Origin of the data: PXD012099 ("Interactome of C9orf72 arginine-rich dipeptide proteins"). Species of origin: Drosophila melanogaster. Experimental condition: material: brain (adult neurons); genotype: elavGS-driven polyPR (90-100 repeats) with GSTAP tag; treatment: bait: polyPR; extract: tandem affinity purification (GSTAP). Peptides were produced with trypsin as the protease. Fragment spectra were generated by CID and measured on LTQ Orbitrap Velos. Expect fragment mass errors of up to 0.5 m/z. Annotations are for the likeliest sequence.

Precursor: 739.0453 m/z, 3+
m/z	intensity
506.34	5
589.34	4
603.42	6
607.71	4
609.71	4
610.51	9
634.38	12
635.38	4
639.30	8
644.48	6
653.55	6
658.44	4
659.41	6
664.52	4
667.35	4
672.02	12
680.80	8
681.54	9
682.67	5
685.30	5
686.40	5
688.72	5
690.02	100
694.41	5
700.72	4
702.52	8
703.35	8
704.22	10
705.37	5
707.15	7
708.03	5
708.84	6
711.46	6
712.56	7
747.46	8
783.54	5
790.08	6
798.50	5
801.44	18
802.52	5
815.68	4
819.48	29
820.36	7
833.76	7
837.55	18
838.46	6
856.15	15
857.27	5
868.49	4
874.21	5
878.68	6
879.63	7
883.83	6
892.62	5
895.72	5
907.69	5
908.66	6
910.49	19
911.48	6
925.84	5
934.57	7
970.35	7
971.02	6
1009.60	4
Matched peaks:
506.34,y4
634.38,y5 +Q
747.46,y6 +I
910.49,y7 +Y
1009.60,y8 +V
690.02,y12 2+
837.55,b8
819.48,b8-H2O
635.38,y5 iso1
820.36,b8-H2O iso1
838.46,b8 iso1
911.48,y7 iso1
Rank 1: TFVTTSTVPGSQVYIQETTR
Probability: 0.99
Alternatives: none
PTMs: none
Elemental formula: C97H155N25O34
Explained intensity: 40%
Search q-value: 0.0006
Protein match: Paramyosin, long form (Prm, P35415)
Position in protein: 856-875